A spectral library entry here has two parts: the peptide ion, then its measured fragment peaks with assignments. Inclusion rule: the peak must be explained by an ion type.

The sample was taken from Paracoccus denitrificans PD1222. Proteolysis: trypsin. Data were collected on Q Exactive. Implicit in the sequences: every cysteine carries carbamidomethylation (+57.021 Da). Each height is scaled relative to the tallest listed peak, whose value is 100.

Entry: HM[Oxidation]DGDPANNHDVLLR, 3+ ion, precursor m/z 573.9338
157.108		3.3 = y1-18
158.093		14.9 = y1-17
175.119		100.0 = y1
221.104		17.8 = b2-64
271.176		8.7 = y2-17
283.139		3.4 = internal PAN
285.102		12.3 = b2
288.203		9.7 = y2
335.117		2.3 = b6^2
336.132		2.8 = b3-64
376.724		9.5 = y6^2
401.287		9.8 = y3
433.748		2.6 = y7^2
435.116		4.3 = internal M[Oxidation]DGD
482.255		4.3 = y8-17^2
490.768		4.8 = y8^2
500.354		24.0 = y4
508.180		35.8 = b5-64
526.287		3.0 = y9^2
534.245		2.9 = internal PANNH
552.605		7.3 = precursor-64^3
566.299		20.1 = y10-17^2
572.178		41.7 = b5
615.383		42.1 = y5
709.833		3.2 = y13-17^2
718.351		8.2 = y13^2
740.262		3.5 = b7
752.442		14.8 = y6
854.305		3.5 = b8
866.484		11.0 = y7
904.356		3.3 = b9-64
963.500		3.8 = y8-17
980.521		12.6 = y8
1051.569		3.1 = y9
1148.617		7.5 = y10
How sure: 99%

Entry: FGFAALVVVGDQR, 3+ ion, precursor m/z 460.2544
101.072		2.4 = immonium Q
112.088		1.3 = immonium R-17
120.081		49.2 = immonium F
129.102		2.4 = internal VG-28
157.097		3.5 = internal VG
158.092		1.6 = y1-17
171.149		18.4 = internal VV-28
175.120		10.0 = y1
177.102		2.5 = a2
185.129		1.1 = internal AL
199.144		6.8 = internal VV
205.097		6.7 = b2
213.161		1.1 = internal LV
219.113		3.2 = internal FA
244.093		1.1 = internal DQ
256.166		4.5 = internal AAL
276.135		8.6 = internal GFA
285.167		4.1 = y2-18
286.151		9.0 = y2-17
287.651		5.3 = y5^2
290.150		4.2 = internal FAA
301.114		1.2 = internal GDQ
303.178		100.0 = y2
347.172		12.9 = internal GFAA
352.166		4.6 = b3
355.235		2.9 = internal AALV
395.210		1.3 = a4
403.234		2.7 = internal FAAL
418.204		5.1 = y3
423.205		5.1 = b4
458.202		4.4 = y4-17
466.247		9.1 = a5
475.226		68.7 = y4
494.240		13.7 = b5
557.267		2.6 = y5-17
574.295		60.2 = y5
579.331		11.5 = a6
589.313		1.2 = b6-18
607.326		20.5 = b6
673.364		30.9 = y6
688.378		1.3 = b7-18
706.394		9.1 = b7
772.432		3.5 = y7
How sure: 99%

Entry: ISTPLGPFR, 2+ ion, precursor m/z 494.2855
70.066		42.3 = immonium P
74.061		21.6 = immonium T
86.097		100.0 = immonium L/I
120.081		6.6 = immonium F
143.118		16.6 = internal LG-28
171.113		10.3 = internal LG
173.129		10.1 = a2
175.120		9.2 = y1
181.097		3.2 = internal TP-18
183.113		11.5 = b2-18
183.150		9.6 = internal PL-28
199.109		1.9 = internal TP
201.124		8.4 = b2
211.144		8.7 = internal PL
284.161		9.1 = b3-18
343.703		18.2 = y6^2
385.221		17.4 = y7-18^2
394.228		4.2 = y7^2
419.240		4.2 = y3
459.238		1.3 = y4-17
476.262		27.8 = y4
589.347		13.3 = y5
686.399		42.1 = y6
787.449		8.6 = y7
874.480		12.3 = y8
How sure: 99%